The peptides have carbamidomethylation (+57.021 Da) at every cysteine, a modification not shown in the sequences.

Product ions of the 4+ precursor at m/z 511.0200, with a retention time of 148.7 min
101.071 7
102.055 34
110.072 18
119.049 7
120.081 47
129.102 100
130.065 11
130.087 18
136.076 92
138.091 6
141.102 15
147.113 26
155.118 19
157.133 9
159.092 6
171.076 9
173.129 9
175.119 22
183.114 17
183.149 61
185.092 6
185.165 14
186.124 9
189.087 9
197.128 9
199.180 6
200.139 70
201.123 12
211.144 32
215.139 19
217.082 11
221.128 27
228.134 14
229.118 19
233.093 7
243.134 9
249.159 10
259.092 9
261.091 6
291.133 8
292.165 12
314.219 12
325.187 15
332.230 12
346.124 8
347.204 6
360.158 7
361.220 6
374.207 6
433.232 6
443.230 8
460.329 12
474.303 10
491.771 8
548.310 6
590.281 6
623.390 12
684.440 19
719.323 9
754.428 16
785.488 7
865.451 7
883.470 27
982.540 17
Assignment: NLPIYSEEIVEMYKGKK (0.99)
Modifications: none
Theoretical neutral mass: 2040.0602 Da
Explained intensity: 49%
Bonds covered: 10 of 16
Protein match: Myosin-9 (MYH9, P35579)
Taxon: Homo sapiens
Order taken from the database: N1-L2, I4-E8, G15-K16
Assignments:
immonium E: 102.055
y_1-H2O: 129.102
y_1-NH3: 130.087
immonium Y: 136.076
y_1: 147.113
a_2: 200.139
b_2: 228.134
y_3-H2O: 314.219
b_3: 325.187
y_3: 332.230
internal SEE: 346.124
internal VEM: 360.158
internal PIY: 374.207
y_7-H2O++: 433.232
y_4: 460.329
y_8++: 491.771
y_9++: 548.310
internal PIYSE: 590.281
y_5: 623.390
internal PIYSEE: 719.323
y_6: 754.428
y_7-H2O: 865.451
y_7: 883.470
y_8: 982.540

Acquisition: The analysed material came from Homo sapiens. Proteins were cut into peptides with trypsin. Dissociation method: HCD.